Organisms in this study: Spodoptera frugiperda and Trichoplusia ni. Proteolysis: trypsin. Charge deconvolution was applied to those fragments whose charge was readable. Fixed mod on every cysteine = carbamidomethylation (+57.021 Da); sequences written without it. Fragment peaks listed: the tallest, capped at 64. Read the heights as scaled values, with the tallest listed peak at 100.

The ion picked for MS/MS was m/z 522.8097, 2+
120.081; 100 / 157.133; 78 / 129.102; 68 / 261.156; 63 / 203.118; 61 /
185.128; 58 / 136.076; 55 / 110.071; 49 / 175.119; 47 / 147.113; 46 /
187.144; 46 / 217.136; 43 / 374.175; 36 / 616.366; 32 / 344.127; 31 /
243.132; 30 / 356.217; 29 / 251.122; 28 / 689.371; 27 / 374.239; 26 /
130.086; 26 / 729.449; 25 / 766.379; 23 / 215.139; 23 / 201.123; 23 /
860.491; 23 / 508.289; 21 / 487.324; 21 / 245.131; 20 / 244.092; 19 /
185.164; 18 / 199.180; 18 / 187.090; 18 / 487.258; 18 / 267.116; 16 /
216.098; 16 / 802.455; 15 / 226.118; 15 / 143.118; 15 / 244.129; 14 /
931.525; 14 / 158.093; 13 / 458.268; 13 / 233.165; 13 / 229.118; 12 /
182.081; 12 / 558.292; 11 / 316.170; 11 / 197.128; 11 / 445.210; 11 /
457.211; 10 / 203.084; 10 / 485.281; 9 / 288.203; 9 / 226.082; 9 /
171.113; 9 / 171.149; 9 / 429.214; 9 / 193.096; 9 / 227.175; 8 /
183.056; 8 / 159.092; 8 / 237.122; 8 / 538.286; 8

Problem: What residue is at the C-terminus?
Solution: Lysine, i.e. K.

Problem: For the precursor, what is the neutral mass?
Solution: Result 1043.605 Da; calc: (m/z − 1.00728) × 2.

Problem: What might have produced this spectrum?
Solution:
1. LAMIELINK: 0.99

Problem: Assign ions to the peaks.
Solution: 157.133 [a2+] | 129.102 [y1-H2O+] | 261.156 [y2+] | 185.128 [b2+] | 147.113 [y1+] | 374.175 [int MIE] | 616.366 [y5+] | 356.217 [int IEL] | 374.239 [y3+] | 130.086 [y1-NH3+] | 729.449 [y6+] | 860.491 [y7+] | 487.324 [y4+] | 487.258 [int MIEL] | 244.129 [y2-NH3+] | 931.525 [y8+] | 558.292 [b5+] | 316.170 [b3+] | 445.210 [int AMIE]

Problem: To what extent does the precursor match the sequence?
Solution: m/z calculated: 522.8097. Resulting error: -0.1 ppm.

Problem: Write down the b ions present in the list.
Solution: b2, b3 and b5.

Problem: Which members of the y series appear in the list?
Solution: y1, y2, y3, y4, y5, y6, y7 and y8.

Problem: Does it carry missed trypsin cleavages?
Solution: Missed cleavages: none.